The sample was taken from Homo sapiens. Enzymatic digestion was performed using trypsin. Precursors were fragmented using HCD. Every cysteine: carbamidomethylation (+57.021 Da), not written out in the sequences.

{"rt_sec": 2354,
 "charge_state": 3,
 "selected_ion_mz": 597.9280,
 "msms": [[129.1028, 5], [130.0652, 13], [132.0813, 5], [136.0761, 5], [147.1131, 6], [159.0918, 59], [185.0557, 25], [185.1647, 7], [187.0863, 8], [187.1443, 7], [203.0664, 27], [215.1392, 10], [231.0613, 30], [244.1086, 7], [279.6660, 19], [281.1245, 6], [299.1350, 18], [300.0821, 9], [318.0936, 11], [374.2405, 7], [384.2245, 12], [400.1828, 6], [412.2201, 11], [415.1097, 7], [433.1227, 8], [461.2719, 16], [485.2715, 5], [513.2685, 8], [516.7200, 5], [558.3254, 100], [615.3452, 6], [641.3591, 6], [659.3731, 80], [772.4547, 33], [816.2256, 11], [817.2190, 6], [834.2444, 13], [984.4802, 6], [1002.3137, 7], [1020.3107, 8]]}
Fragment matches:
129.1028 y1-H2O
147.1131 y1
159.0918 immonium W
187.1443 IT-CO internal
203.0664 a2
215.1392 IT internal
231.0613 b2
244.1086 GW internal
279.6660 y5(2+)
281.1245 PSN-H2O internal
299.1350 PSN internal
300.0821 b3-H2O
318.0936 b3
374.2405 y3
400.1828 TPSN internal
412.2201 PSNI internal
415.1097 b4-H2O
433.1227 b4
461.2719 y4
558.3254 y5
641.3591 y6-H2O
659.3731 y6
772.4547 y7
816.2256 b9-H2O
834.2444 b9
1002.3137 b10-H2O
1020.3107 b10
Likeliest peptide: DDSDDDGGGWITPSNIK
Reliability: 0.99
Elemental formula: C74H110N20O32
Calculated monoisotopic mass: 1790.7595 Da
Matched intensity: 82%
Cleavages seen: 10 of 16
Protein: RNA-binding protein NOB1 (NOB1, Q9ULX3)
Location: 199-215
Taxon: Homo sapiens
Observed mass: 1790.762 Da
Order taken from the database: D5-G9, N15-I16